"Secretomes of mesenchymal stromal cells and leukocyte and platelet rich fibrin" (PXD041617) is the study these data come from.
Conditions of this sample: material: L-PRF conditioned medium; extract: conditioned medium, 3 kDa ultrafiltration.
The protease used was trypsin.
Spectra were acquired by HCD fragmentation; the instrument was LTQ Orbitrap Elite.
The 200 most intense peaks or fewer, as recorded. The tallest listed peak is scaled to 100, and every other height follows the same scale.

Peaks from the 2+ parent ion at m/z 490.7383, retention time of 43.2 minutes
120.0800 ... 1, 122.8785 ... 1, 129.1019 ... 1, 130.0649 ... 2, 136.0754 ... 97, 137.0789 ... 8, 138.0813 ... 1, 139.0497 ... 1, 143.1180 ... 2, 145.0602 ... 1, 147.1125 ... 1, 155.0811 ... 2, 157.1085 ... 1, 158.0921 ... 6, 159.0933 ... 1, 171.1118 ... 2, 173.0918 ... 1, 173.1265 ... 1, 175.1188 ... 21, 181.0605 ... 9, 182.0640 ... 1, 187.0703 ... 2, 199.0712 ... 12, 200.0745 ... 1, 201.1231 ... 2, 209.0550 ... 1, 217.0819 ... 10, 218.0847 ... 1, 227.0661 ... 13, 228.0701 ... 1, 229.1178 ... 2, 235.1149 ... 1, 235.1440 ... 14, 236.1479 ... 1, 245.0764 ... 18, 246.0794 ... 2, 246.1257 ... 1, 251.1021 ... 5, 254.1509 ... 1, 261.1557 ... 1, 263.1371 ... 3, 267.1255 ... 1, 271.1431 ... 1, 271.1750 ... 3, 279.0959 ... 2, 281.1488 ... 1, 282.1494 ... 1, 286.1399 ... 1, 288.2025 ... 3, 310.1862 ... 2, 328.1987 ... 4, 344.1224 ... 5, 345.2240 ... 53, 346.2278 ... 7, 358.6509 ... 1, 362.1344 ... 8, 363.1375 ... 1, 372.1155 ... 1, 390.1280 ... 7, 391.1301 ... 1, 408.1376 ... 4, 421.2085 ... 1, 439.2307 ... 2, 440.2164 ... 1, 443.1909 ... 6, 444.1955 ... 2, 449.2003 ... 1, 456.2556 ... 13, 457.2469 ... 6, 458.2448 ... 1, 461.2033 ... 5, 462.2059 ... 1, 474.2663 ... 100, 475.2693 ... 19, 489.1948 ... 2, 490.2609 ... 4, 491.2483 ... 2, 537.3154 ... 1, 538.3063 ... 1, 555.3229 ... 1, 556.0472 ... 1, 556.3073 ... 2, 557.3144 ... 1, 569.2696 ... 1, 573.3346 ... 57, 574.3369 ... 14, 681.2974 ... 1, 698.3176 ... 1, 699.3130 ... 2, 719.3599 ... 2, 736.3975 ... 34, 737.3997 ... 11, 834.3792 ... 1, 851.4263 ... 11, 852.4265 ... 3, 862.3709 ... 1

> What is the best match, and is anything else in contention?
EDYVEGLR
Probability correct: 99%

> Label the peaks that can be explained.
175.1188 -> y1 | 288.2025 -> y2 | 345.2240 -> y3 | 474.2663 -> y4 | 573.3346 -> y5 | 736.3975 -> y6 | 851.4263 -> y7 | 245.0764 -> b2 | 408.1376 -> b3 | 157.1085 -> y1-H2O | 158.0921 -> y1-NH3 | 271.1750 -> y2-NH3 | 328.1987 -> y3-NH3 | 456.2556 -> y4-H2O | 555.3229 -> y5-H2O | 556.3073 -> y5-NH3 | 227.0661 -> b2-H2O | 390.1280 -> b3-H2O | 217.0819 -> a2 | 143.1180 -> int GL-CO | 171.1118 -> int GL | 187.0703 -> int EG | 201.1231 -> int VE-CO | 229.1178 -> int VE | 235.1440 -> int YV-CO | 251.1021 -> int DY-CO | 263.1371 -> int YV | 279.0959 -> int DY | 286.1399 -> int VEG | 449.2003 -> int YVEG | 136.0754 -> immonium Y | 137.0789 -> immonium Y M+1 | 138.0813 -> immonium Y M+2 | 159.0933 -> y1-NH3 M+1 | 218.0847 -> a2 M+1 | 228.0701 -> b2-H2O M+1 | 236.1479 -> int YV-CO M+1 | 246.0794 -> b2 M+1 | 346.2278 -> y3 M+1 | 391.1301 -> b3-H2O M+1 | 475.2693 -> y4 M+1 | 557.3144 -> y5-NH3 M+1 | 574.3369 -> y5 M+1 | 737.3997 -> y6 M+1 | 852.4265 -> y7 M+1

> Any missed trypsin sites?
Missed cleavages: none.

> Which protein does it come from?
Myosin light polypeptide 6 (MYL6, P60660), residues 87 to 94.